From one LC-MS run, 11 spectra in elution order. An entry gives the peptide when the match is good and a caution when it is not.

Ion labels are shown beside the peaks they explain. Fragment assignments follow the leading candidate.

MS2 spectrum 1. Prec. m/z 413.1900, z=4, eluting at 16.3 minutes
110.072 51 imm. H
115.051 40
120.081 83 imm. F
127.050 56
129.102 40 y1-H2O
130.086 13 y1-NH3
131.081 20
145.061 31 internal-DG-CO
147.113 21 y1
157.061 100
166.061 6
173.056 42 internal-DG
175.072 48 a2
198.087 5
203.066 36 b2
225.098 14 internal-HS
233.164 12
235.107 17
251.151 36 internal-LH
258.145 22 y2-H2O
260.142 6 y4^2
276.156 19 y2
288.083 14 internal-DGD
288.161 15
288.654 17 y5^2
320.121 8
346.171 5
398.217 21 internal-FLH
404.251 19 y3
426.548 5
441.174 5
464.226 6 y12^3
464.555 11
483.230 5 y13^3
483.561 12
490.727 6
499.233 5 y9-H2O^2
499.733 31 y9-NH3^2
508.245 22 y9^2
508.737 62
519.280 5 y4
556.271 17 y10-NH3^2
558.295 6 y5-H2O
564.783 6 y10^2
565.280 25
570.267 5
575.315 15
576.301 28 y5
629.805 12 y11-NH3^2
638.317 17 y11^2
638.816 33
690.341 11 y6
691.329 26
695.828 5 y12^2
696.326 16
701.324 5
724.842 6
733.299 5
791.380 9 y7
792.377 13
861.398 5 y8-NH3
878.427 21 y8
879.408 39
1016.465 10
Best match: SDGDFLHSTNGN[+0.9840]KEK 0.65; else SDGDFLHSTN[+0.9840]GNKEK 0.30

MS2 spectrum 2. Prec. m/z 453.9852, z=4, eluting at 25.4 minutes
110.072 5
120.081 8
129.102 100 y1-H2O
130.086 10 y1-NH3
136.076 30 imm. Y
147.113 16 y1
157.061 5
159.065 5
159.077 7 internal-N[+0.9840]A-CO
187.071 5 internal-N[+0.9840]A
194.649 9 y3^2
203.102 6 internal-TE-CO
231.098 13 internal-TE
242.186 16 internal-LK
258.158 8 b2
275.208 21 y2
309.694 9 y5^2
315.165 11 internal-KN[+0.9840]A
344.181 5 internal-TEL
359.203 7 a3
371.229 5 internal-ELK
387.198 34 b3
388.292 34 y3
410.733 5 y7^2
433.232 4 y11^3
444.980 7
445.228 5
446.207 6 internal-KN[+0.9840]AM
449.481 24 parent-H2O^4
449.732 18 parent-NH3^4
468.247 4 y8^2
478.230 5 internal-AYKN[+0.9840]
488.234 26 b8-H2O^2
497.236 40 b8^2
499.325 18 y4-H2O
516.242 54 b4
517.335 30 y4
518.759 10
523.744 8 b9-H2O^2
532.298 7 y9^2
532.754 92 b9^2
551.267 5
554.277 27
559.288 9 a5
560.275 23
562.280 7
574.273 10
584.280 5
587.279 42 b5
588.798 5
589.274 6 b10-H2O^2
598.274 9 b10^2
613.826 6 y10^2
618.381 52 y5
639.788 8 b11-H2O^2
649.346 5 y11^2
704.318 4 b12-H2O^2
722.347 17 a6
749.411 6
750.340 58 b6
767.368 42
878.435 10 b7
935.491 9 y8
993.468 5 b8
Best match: RTEEAYKN[+0.9840]AMTELKK 0.99
PTMs: deamidation on N8
Elemental formula: C77H129N21O27S
Intensity explained: 84%

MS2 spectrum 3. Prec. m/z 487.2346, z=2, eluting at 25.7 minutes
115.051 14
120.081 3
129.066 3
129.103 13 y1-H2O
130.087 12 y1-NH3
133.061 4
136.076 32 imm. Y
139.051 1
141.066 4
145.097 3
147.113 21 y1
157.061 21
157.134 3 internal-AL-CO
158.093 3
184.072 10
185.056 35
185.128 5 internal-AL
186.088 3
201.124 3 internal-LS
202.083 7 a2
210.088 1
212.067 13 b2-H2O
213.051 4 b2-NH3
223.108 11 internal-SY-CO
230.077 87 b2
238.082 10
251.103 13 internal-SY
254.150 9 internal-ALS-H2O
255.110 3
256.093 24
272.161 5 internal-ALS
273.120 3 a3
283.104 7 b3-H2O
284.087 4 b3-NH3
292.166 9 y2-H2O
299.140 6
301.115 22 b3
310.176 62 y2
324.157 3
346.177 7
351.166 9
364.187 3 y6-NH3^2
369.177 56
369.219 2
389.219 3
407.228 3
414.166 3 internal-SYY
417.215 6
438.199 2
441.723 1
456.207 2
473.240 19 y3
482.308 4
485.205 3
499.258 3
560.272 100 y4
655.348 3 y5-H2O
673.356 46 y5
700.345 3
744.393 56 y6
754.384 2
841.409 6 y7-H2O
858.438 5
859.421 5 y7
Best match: NN[+0.9840]ALSYYK 0.65; else N[+0.9840]NALSYYK 0.30

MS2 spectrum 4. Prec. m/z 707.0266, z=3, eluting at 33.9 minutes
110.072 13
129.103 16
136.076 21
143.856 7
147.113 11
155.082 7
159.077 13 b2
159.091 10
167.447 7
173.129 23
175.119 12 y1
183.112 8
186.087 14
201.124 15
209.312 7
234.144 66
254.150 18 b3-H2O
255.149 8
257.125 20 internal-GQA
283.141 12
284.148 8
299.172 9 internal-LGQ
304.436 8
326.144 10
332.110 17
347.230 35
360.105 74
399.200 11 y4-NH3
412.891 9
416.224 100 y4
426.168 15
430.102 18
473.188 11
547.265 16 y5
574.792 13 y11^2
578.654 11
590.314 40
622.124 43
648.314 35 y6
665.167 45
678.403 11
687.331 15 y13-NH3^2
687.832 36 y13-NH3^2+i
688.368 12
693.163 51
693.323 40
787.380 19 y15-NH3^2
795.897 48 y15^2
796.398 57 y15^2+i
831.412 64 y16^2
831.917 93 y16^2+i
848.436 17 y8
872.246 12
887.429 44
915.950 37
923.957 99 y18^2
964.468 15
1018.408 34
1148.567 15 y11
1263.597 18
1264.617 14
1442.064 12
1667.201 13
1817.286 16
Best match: ASLGQASIQNGKDSLTMPGSR isolated at M+1 0.90
PTMs: none
Elemental formula: C86H148N28O32S
Intensity explained: 44%

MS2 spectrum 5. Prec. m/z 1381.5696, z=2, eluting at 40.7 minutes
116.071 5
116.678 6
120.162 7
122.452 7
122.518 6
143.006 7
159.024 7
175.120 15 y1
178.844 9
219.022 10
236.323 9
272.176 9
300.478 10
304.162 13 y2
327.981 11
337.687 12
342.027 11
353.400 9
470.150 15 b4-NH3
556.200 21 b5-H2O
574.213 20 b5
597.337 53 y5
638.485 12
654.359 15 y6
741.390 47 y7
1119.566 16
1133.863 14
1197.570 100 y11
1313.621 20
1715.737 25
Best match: [+42.0106]-SDNQSWNSSGSEEDPETESGPPVER 0.90
PTMs: acetylation on the N-terminus
Elemental formula: C111H164N32O51
Intensity explained: 57%

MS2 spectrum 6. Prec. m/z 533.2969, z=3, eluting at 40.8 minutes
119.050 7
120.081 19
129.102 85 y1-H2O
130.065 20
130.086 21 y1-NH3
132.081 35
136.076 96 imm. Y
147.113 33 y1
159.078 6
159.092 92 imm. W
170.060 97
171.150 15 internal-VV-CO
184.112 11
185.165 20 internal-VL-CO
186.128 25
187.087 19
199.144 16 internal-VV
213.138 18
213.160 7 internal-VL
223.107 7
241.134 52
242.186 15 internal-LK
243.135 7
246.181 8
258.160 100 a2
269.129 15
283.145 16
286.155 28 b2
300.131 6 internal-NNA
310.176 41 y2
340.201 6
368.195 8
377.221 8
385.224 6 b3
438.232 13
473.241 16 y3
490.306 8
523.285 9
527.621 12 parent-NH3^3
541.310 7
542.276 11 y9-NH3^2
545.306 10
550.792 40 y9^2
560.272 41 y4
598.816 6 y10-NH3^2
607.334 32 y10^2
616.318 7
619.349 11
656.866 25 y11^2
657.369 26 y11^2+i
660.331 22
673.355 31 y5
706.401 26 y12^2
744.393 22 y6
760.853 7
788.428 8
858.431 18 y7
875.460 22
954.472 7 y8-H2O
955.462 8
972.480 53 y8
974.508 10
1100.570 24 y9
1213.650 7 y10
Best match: WVVLKNNALSYYK 0.99
PTMs: none
Elemental formula: C77H116N18O19
Intensity explained: 65%

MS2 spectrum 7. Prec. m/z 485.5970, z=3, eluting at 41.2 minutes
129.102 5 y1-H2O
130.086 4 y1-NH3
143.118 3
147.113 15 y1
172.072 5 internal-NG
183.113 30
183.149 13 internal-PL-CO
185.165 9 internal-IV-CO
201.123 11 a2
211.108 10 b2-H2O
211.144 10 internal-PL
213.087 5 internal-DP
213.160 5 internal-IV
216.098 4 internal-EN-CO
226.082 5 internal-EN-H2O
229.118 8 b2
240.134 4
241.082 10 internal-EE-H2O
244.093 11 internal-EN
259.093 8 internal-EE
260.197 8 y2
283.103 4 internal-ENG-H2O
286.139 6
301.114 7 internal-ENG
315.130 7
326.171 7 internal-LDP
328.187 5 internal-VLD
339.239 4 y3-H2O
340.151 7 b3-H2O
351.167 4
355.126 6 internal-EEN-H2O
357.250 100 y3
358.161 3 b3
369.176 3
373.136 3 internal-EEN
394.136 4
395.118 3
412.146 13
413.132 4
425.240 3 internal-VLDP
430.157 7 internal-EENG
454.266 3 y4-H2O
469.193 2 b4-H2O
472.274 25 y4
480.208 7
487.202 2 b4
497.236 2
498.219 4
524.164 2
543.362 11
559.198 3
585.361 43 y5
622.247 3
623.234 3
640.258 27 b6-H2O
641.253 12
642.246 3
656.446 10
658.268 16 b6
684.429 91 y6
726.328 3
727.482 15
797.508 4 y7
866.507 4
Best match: EVEENGIVLDPLK 0.99
PTMs: none
Elemental formula: C64H107N15O23
Intensity explained: 76%

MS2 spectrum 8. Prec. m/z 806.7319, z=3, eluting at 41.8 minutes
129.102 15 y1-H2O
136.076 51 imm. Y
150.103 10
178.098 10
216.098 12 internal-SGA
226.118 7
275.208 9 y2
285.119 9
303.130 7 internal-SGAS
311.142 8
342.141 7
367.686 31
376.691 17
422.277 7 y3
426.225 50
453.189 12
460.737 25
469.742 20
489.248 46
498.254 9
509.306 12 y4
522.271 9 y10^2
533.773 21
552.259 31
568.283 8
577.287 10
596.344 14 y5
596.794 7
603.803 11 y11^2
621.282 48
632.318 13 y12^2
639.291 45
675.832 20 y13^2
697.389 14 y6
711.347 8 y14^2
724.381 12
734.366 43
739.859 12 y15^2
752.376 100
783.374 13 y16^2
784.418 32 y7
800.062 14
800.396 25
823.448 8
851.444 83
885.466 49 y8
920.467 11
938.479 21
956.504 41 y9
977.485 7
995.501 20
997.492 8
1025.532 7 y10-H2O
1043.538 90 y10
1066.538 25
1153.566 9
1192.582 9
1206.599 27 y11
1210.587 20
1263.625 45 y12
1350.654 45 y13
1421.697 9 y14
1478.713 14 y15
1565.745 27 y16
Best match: [+42.0106]-HGSMVSLVSGASGYSATSTSSFKK 0.90
PTMs: acetylation on the N-terminus
Elemental formula: C103H164N28O37S
Intensity explained: 42%

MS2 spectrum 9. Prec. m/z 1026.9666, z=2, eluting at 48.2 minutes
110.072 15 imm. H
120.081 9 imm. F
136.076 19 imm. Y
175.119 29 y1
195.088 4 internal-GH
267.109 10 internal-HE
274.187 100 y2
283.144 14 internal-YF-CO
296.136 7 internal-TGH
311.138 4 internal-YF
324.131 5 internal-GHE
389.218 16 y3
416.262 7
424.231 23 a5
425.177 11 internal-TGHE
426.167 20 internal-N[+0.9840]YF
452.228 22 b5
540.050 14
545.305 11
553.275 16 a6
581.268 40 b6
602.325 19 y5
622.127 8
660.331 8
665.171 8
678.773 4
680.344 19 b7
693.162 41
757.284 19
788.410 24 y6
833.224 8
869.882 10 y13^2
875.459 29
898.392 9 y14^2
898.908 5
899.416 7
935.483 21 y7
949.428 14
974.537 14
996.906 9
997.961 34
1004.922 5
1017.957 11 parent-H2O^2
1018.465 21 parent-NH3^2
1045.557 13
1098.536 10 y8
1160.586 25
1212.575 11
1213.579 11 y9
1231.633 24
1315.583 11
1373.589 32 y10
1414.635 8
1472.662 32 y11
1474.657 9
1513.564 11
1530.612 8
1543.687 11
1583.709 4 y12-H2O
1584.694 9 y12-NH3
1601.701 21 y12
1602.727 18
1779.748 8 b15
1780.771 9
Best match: GVTGHEVC[+57.0215]N[+0.9840]YFWNVDVR 0.99
PTMs: carbamidomethylation on C8 and deamidation on N9
Elemental formula: C91H129N25O28S
Intensity explained: 61%

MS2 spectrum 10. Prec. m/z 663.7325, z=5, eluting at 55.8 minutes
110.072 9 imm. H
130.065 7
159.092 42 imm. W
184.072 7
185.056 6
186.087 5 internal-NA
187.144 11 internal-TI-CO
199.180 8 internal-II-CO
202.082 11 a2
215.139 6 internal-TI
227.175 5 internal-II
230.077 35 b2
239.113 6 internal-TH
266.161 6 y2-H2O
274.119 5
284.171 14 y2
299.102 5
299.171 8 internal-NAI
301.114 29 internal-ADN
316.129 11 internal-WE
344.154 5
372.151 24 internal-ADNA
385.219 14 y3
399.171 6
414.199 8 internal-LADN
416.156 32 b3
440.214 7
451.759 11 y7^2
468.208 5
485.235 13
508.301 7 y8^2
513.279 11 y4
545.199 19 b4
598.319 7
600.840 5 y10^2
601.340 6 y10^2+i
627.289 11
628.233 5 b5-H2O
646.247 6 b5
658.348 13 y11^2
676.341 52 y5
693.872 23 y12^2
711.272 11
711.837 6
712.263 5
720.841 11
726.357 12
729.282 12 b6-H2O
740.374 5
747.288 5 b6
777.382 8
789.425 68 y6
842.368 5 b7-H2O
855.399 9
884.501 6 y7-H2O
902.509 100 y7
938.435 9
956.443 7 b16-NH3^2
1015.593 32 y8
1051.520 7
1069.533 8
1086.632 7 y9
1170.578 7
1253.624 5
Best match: NDWETTIENFHVVETLADNAIIIYQTHK 0.99
PTMs: none
Elemental formula: C149H224N38O48
Intensity explained: 79%

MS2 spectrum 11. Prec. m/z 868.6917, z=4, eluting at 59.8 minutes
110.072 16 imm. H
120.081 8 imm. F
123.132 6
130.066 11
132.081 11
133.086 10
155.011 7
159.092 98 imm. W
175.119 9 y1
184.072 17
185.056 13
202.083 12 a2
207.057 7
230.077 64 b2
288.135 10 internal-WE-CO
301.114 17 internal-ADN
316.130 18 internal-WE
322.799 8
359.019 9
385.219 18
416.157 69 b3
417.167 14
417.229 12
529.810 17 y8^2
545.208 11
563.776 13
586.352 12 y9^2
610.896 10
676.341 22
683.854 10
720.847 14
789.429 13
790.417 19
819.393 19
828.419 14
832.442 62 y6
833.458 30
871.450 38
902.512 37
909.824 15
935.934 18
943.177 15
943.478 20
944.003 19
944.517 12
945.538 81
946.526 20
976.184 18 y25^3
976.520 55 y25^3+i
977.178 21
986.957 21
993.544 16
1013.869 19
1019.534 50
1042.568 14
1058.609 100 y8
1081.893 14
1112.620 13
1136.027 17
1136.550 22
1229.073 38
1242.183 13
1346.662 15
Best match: NDWETTIENFHVVETLADNAIIIYQTHKR isolated at M+1 0.75; else NDWETTIENFHVVETLADN[+0.9840]AIIIYQTHKR 0.15

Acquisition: The biological source of the sample is Homo sapiens. For digestion, trypsin was used. Acquired with HCD fragmentation.